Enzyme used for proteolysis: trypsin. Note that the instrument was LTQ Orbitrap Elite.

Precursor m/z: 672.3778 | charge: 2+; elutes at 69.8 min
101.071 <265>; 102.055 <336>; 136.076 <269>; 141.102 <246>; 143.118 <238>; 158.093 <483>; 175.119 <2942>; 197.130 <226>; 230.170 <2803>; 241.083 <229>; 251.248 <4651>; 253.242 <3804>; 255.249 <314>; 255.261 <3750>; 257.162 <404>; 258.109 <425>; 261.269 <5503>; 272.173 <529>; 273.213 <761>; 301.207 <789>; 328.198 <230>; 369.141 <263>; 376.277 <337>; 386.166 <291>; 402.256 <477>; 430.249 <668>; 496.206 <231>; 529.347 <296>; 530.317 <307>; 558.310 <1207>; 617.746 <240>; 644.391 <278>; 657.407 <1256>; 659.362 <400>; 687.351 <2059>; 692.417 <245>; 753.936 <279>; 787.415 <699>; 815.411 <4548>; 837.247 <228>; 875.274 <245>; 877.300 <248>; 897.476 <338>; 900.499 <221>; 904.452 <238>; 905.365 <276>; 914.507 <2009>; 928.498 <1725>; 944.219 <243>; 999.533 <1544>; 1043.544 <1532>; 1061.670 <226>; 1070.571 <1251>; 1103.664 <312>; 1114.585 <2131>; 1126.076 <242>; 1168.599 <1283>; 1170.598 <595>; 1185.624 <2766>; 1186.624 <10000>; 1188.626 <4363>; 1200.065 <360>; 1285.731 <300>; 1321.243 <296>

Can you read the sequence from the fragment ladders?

Precursor at m/z 672.3778 and 2+, hence neutral mass 1342.741 Da.

Reading the y ions from the C-terminus, with water plus a proton (19.018) as the start:
y1 175.119: +156.101 = R
y 529.347: +354.228 = a gap that this step does not resolve
y 657.407: +128.060 = Q
y 914.507: +257.100 = a gap that may be A + W, or C(+57.02) + P, or E + Q (this step gives no order)
y 1043.544: +129.037 = E
Gap from the last y ion to MH+: 300.20 = A with the terminal +229.16

b-ion ladder, read starting at the N-terminus, from a single proton (1.007):
b1 301.207: +300.200 = A with the terminal +229.16
b2 430.249: +129.042 = E
b3 558.310: +128.061 = Q
b4 687.351: +129.041 = E
b5 815.411: +128.060 = Q
b6 928.498: +113.087 = L/I
b7 999.533: +71.035 = A
b8 1070.571: +71.038 = A
Whole peptide (MH+, less water) minus the last b ion: 255.17 = a gap that may be R + V (this step gives no order)

b 1070.571 plus y 175.119 differs from the neutral mass plus two protons by 99.07 = V

We match the spectrum to [TMT6plex]-AEQEQLAAVR, calculated mass 1342.741 Da. These steps cannot tell L from I.

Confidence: high
Fragment assignments: y1 (175.119) | y5 (529.347) | y6 (657.407) | y8 (914.507) | y9 (1043.544) | b1 (301.207) | b2 (430.249) | b3 (558.310) | b4 (687.351) | b5 (815.411) | b6 (928.498) | b7 (999.533) | b8 (1070.571) | y1-NH3 (158.093) | y2-NH3 (257.162) | y3-NH3 (328.198) | y8-NH3 (897.476) | a1 (273.213) | a2 (402.256) | a3 (530.317) | a4 (659.362) | a5 (787.415) | a6 (900.499) | int QEQ (386.166) | imm. Q (101.071) | imm. E (102.055) | intact tag (230.170)